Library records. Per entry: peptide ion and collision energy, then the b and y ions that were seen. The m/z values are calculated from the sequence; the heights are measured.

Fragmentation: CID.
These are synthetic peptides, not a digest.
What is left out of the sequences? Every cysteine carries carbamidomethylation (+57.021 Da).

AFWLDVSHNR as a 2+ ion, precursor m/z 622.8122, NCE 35
```
513.759 100 = y8 2+
727.348 61 = y6
840.432 42 = y7
405.192 27 = b3
612.321 26 = y5
1026.512 16 = y8
426.221 12 = y3
587.294 12 = y9 2+
289.162 8 = y2
732.372 8 = b6
518.276 7 = b4
420.720 5 = y7 2+
956.462 5 = b8
219.113 4 = b2
633.303 3 = b5
1070.505 3 = b9
819.404 3 = b7
364.178 2 = y6 2+
306.664 1 = y5 2+
175.119 1 = y1
1173.580 1 = y9
```

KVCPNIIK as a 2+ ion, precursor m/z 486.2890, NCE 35
```
744.407 100 = y6
843.476 93 = y7
825.465 60 = b7
712.381 50 = b6
584.377 47 = y5
260.197 16 = y2
599.297 12 = b5
388.201 10 = b3
147.113 9 = y1
228.171 7 = b2
356.694 5 = b6 2+
372.707 5 = y6 2+
244.166 5 = y4 2+
422.241 4 = y7 2+
373.281 3 = y3
300.152 3 = b5 2+
243.131 2 = b4 2+
413.236 2 = b7 2+
```

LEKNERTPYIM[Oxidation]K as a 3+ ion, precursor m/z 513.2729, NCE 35
```
648.342 100 = y10 2+
584.295 33 = y9 2+
712.864 33 = y11 2+
696.353 12 = b11 2+
622.835 12 = b10 2+
243.134 10 = b2
243.140 10 = b4 2+
566.293 6 = b9 2+
462.752 6 = y7 2+
667.348 5 = y5
385.711 4 = b6 2+
527.273 4 = y8 2+
294.148 4 = y2
614.314 3 = b5
485.272 3 = b4
334.178 2 = y5 2+
768.396 2 = y6
436.235 2 = b7 2+
407.232 1 = y3
1131.579 1 = b9
570.296 1 = y4
871.463 1 = b7
371.229 1 = b3
147.113 1 = y1
147.578 1 = y2 2+
770.416 1 = b6
1167.583 1 = y9
924.497 1 = y7
1244.663 1 = b10
1053.540 1 = y8
968.516 1 = b8
186.118 1 = b3 2+
204.120 1 = y3 2+
```

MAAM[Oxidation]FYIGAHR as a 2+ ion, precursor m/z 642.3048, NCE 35
```
440.236 100 = y4
541.266 96 = y9 2+
716.384 81 = y6
863.452 79 = y7
553.320 69 = y5
576.785 43 = y10 2+
505.747 38 = y8 2+
312.178 25 = y2
844.373 21 = b7
568.226 20 = b5
1109.491 20 = b10
1081.525 20 = y9
731.289 19 = b6
1010.488 17 = y8
274.122 17 = b3
421.157 17 = b4
383.215 14 = y3
555.249 12 = b10 2+
432.230 11 = y7 2+
901.395 8 = b8
972.432 6 = b9
1152.562 5 = y10
203.085 5 = b2
358.696 3 = y6 2+
277.164 1 = y5 2+
```

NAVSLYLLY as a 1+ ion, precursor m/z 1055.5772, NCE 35
```
874.503 100 = b8
761.419 29 = b7
648.335 13 = b6
485.272 3 = b5
771.429 3 = y6
571.313 2 = y4
870.497 2 = y7
684.397 2 = y5
372.188 1 = b4
408.249 1 = y3
941.534 1 = y8
```

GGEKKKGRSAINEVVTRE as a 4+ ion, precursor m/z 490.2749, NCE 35
```
504.278 100 = y4
678.373 60 = b13 2+
518.630 34 = b15 3+
727.907 28 = b14 2+
405.209 27 = y3
480.261 13 = y8 2+
409.570 12 = b12 3+
603.346 11 = y5
613.852 10 = b12 2+
604.346 9 = b17 3+
556.830 7 = b11 2+
252.642 6 = y4 2+
302.177 4 = y5 2+
552.313 4 = b16 3+
464.770 3 = b9 2+
615.350 2 = y16 3+
304.162 2 = y2
732.389 1 = y6
244.093 1 = b3
500.283 1 = b5
500.288 1 = b10 2+
343.203 1 = b7 2+
314.692 1 = b6 2+
777.442 1 = b15 2+
729.905 1 = y13 2+
665.857 1 = y12 2+
572.336 1 = y15 3+
423.719 1 = y7 2+
371.556 1 = b11 3+
366.698 1 = y6 2+
229.138 1 = b7 3+
425.233 1 = y11 3+
372.188 1 = b4
421.254 1 = b8 2+
628.378 1 = b6
529.637 1 = y14 3+
310.182 1 = b9 3+
148.060 1 = y1
203.108 1 = y3 2+
827.965 1 = b16 2+
250.645 1 = b5 2+
846.432 1 = y7
333.861 1 = b10 3+
841.500 1 = b8
281.172 1 = b8 3+
637.347 1 = y11 2+
999.569 1 = b10
```

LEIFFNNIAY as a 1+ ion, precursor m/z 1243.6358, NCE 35
```
991.525 100 = b8
1062.562 67 = b9
878.441 22 = b7
888.425 12 = y7
741.357 11 = y6
764.398 8 = b6
1001.509 6 = y8
594.288 4 = y5
503.286 3 = b4
650.355 2 = b5
366.202 1 = y3
356.218 1 = b3
```

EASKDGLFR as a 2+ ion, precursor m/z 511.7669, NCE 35
```
492.293 100 = y4
607.320 95 = y5
447.246 62 = y8 2+
411.727 56 = y7 2+
175.119 31 = y1
322.187 26 = y2
368.211 19 = y6 2+
416.214 18 = b4
288.119 18 = b3
822.447 17 = y7
201.087 17 = b2
531.241 16 = b5
435.271 16 = y3
735.415 15 = y6
588.262 14 = b6
848.415 7 = b8
424.711 6 = b8 2+
351.177 4 = b7 2+
701.346 4 = b7
304.164 4 = y5 2+
893.484 3 = y8
266.124 1 = b5 2+
```